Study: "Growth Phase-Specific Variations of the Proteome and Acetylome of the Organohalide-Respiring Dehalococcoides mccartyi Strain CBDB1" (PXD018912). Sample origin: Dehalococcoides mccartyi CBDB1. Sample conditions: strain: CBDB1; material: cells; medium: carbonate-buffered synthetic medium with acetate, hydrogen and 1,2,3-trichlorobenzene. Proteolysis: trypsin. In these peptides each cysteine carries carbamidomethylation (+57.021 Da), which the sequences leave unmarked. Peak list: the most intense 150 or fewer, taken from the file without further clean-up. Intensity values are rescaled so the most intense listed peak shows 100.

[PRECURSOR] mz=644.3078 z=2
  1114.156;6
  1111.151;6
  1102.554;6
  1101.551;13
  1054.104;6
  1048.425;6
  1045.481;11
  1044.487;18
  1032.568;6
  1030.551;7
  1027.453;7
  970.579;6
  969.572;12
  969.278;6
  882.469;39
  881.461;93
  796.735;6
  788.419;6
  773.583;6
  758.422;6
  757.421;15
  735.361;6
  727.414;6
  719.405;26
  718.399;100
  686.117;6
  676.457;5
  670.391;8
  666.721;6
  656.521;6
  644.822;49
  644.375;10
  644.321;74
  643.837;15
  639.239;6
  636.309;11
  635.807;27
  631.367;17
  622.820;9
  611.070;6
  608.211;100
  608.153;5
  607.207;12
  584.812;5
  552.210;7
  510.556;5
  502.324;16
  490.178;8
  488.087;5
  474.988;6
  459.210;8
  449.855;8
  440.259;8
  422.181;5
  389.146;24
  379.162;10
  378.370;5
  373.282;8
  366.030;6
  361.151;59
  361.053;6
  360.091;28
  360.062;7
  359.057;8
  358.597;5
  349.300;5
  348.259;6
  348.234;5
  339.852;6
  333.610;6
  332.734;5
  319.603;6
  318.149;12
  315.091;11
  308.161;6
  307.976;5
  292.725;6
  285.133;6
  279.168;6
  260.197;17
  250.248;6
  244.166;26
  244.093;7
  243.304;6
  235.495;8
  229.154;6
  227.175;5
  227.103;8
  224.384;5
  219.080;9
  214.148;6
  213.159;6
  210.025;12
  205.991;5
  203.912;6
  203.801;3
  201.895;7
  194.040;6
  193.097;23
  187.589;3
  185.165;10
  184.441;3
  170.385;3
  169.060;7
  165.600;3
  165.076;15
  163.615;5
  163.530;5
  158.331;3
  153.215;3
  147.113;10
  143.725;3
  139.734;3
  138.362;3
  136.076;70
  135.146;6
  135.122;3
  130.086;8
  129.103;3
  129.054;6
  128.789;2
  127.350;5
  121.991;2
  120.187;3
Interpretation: EGGYYSEELIK
Posterior probability: 0.99
Modifications: none
Monoisotopic mass: 1286.6030 Da
Precursor error: -1.6 ppm
Cleavages seen: 9 of 10
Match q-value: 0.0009
Residues whose order the peaks leave open: E1-G2
Ion assignments: 147.113 -> y1; 260.197 -> y2; 373.282 -> y3; 502.324 -> y4; 631.367 -> y5; 718.399 -> y6; 881.461 -> y7; 1101.551 -> y9; 244.093 -> b3; 129.103 -> y1-H2O; 130.086 -> y1-NH3; 169.060 -> b2-H2O; 389.146 -> b4-H2O; 552.210 -> b5-H2O; 639.239 -> b6-H2O; 459.210 -> int. SEEL; 136.076 -> imm. Y; 719.405 -> y6+i; 882.469 -> y7+i; 1102.554 -> y9+i